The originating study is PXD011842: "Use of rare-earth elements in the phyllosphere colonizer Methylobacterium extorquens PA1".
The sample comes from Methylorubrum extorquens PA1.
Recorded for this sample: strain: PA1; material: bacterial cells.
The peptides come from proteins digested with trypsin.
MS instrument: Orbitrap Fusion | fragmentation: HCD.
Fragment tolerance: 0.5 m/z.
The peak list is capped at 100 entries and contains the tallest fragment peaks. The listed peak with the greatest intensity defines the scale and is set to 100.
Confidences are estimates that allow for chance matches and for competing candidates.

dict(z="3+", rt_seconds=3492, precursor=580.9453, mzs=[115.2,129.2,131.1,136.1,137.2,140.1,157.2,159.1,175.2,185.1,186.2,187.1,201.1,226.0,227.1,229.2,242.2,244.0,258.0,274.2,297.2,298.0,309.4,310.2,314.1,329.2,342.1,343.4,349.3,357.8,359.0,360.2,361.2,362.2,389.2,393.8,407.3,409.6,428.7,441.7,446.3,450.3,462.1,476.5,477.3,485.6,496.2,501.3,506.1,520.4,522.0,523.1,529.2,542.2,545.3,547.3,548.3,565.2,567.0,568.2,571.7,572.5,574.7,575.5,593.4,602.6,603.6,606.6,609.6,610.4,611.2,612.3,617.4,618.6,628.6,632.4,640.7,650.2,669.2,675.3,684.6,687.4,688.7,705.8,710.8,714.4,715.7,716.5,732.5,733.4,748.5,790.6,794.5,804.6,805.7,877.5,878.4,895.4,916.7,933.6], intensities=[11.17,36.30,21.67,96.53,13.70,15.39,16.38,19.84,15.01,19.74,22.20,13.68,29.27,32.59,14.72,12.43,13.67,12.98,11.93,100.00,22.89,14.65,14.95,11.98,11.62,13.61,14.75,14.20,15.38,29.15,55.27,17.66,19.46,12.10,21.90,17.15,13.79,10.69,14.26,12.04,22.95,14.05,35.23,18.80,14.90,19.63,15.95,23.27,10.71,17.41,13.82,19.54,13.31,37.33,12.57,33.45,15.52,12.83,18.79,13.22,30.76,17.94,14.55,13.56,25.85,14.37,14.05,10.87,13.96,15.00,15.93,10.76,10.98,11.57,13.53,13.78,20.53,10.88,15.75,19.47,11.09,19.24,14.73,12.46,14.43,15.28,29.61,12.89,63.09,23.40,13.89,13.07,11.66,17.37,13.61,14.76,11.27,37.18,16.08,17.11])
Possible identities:
1. SAITNMDIYGQTGDVR, probability 99%
PTMs: none | Theoretical neutral mass: 1739.8148 Da | Share of listed intensity explained: 24% | Bonds covered: 9 of 15 | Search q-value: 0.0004 | Order not shown by the fragments: S1-A2, I3-I8
Peak labels: 274.2 is y2, 136.1 is imm Y, 732.5 is y7, 895.4 is y8, 547.3 is y5, 446.3 is y4, 389.2 is y3, 131.1 is a2, 159.1 is b2, 675.3 is y6, 548.3 is y5 M+1, 175.2 is y1